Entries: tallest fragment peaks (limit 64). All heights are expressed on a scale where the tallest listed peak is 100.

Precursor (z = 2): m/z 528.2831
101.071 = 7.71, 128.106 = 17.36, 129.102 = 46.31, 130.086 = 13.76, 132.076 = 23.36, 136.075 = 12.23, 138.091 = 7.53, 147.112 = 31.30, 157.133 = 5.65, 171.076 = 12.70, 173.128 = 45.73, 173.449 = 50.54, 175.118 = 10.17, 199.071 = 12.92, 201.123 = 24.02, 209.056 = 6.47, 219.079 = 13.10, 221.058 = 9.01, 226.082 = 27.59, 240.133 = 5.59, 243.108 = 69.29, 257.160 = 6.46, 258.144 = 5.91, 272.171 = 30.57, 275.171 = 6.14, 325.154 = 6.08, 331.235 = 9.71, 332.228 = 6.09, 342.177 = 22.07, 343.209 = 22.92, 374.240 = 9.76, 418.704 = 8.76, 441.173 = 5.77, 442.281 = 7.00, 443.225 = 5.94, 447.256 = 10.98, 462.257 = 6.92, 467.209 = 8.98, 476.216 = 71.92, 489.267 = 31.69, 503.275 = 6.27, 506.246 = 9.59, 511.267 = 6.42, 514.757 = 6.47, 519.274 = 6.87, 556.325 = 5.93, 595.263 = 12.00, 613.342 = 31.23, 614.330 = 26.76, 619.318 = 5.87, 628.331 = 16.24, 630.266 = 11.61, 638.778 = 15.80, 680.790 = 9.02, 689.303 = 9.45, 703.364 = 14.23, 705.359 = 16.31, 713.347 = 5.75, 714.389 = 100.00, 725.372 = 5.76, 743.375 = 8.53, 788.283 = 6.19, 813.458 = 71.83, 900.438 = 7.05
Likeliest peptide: NQVTGNVPAR 0.99
Formula: C43H74N16O15; Calculated mass: 1054.5520 Da; Precursor error: -0.3 ppm; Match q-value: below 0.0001; Taxon: Enterocloster citroniae; Observed mass: 1054.552 Da; Order not shown by the fragments: N1-Q2, P8-A9
Assignments: Q immonium at 101.071, y1 at 175.118, b2-NH3 at 226.082, VTG-H2O internal at 240.133, b2 at 243.108, VTG internal at 258.144, b3-NH3 at 325.154, b3 at 342.177, y3 at 343.209, y4 at 442.281, b4 at 443.225, y9-H2O^2 at 462.257, precursor-H2O^2 at 519.274, y5 at 556.325, y6 at 613.342, y7 at 714.389, y8 at 813.458

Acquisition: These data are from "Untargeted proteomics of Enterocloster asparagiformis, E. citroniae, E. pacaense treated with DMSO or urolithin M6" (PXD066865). Anaerobic cultures treated 4 h with 50 µM urolithin M6 or DMSO; cells pelleted, PBS-washed, sonicated in Tris/NaCl lysis buffer with protease inhibitors; soluble proteins analysed by untargeted LC-MS/MS on an Orbitrap Fusion. Sample conditions: material: cell lysate; treatment: vehicle (DMSO); time: 4 h. The protein sample was treated with trypsin for digestion. The instrument used was Orbitrap Fusion.